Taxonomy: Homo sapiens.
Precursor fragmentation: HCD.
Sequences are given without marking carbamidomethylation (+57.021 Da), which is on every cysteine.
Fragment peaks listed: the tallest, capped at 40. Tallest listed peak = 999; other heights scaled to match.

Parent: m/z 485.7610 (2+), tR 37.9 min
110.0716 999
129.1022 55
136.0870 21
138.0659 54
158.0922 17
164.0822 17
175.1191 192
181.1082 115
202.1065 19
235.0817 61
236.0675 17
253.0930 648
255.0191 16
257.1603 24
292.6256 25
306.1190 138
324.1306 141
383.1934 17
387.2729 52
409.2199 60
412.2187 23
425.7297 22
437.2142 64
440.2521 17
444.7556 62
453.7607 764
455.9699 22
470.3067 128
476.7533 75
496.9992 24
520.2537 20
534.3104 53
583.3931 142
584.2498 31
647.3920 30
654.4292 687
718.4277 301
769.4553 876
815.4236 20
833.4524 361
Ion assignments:
y1 +R: 175.1191
y3 +IV: 387.2729
y4 +M(+15.99): 534.3104
y5 +I: 647.3920
y6 +A: 718.4277
y7 +D: 833.4524
b2 +HD: 253.0930
b3 +A: 324.1306
b4 +I: 437.2142
b5 +M(+15.99): 584.2498
b5++: 292.6256
y1-NH3: 158.0922
y2-NH3: 257.1603
y4-CH4SO: 470.3067
y5-CH4SO: 583.3931
y6-CH4SO: 654.4292
y7-CH4SO: 769.4553
b2-H2O: 235.0817
b3-H2O: 306.1190
b5-CH4SO: 520.2537
a4: 409.2199
precursor-CH4SO++: 453.7607
precursor-H2O++: 476.7533
immonium H: 110.0716
Possible peptides: {"HDAIM(+15.99)IVR": "99%"}
Modifications: oxidation on M5 | Elemental formula: C41H71N13O12S | Precursor error: +0.9 ppm | Share of listed intensity explained: 92% | Backbone bonds with an ion: 6 of 7 | Source protein: T-complex protein 1 subunit eta (CCT7, Q99832) | Protein positions: 390-397 | Organism: Homo sapiens | Measured neutral mass: 969.507 Da | Stretches of unproven order: I6-V7